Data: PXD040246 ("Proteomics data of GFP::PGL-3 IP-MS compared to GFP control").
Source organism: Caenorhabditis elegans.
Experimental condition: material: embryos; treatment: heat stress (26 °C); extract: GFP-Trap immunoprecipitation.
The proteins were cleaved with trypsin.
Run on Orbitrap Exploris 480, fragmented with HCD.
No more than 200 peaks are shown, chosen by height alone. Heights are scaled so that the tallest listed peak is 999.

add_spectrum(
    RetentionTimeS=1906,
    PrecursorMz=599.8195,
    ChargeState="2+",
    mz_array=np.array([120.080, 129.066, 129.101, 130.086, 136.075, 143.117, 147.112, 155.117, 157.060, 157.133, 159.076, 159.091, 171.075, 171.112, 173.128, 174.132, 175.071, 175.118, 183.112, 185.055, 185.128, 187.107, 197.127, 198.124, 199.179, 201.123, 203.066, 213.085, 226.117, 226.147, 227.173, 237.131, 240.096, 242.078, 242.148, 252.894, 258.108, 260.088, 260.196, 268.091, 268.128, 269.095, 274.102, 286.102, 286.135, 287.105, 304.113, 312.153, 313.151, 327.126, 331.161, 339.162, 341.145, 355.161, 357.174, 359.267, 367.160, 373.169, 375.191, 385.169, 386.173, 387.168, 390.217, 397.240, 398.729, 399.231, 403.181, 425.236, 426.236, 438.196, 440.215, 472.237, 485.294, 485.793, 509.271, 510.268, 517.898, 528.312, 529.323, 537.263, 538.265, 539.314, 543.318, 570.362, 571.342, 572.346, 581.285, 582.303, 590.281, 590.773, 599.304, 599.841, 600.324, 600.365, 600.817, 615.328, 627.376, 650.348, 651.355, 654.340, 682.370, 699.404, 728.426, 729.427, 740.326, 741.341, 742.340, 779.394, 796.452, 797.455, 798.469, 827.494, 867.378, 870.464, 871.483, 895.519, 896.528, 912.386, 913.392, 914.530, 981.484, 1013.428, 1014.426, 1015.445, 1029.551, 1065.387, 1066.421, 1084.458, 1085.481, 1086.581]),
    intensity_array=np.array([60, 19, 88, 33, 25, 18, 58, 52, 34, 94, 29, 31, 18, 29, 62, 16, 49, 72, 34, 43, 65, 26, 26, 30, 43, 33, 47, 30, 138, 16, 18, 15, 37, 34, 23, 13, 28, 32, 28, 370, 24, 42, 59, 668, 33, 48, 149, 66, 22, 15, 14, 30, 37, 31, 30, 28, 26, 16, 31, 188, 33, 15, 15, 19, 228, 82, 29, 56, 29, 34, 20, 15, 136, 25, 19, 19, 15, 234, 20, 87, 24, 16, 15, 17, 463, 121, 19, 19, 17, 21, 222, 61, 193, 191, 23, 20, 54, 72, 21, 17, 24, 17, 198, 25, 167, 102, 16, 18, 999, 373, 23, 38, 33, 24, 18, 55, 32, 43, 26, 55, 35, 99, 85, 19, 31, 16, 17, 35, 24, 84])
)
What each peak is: y1-H2O (129.101), y1-NH3 (130.086), y1 (147.112), internal-TV-CO (173.128), internal-TV-CO 13C (174.132), a2 (175.071), internal-TV-H2O (183.112), b2-H2O (185.055), internal-VP (197.127), internal-PQ-CO (198.124), internal-TV (201.123), b2 (203.066), internal-PD (213.085), internal-PQ (226.117), y2 (260.196), b3-H2O (286.102), b3-H2O 13C (287.105), b3 (304.113), internal-PDV (312.153), internal-QPD (341.145), y3 (359.267), b4-H2O (385.169), b4-H2O 13C (386.173), y7-NH3++ (390.217), y7++ (398.729), y7++ 13C (399.231), b4 (403.181), internal-PDVL (425.236), internal-TVPQ (426.236), internal-PQPD (438.196), internal-QPDV (440.215), internal-PQPDV (537.263), internal-PQPDV 13C (538.265), y5 (571.342), y5 13C (572.346), internal-PQPDVL (650.348), internal-PQPDVL 13C (651.355), y6-NH3 (682.370), y6 (699.404), y7 (796.452), y7 13C (797.455), y8 (895.519), y8 13C (896.528)
Candidate sequences: {"DSTVPQPDVLK": "almost certain"}
Modifications: none; Elemental formula: C52H87N13O19; Monoisotopic mass: 1197.6241 Da; Share of listed intensity explained: 53%; Cleavages seen: 8 of 10; Source protein: Helicase SKI2W (skih-2, Q19103); Protein's organism: Caenorhabditis elegans; Observed mass: 1197.624 Da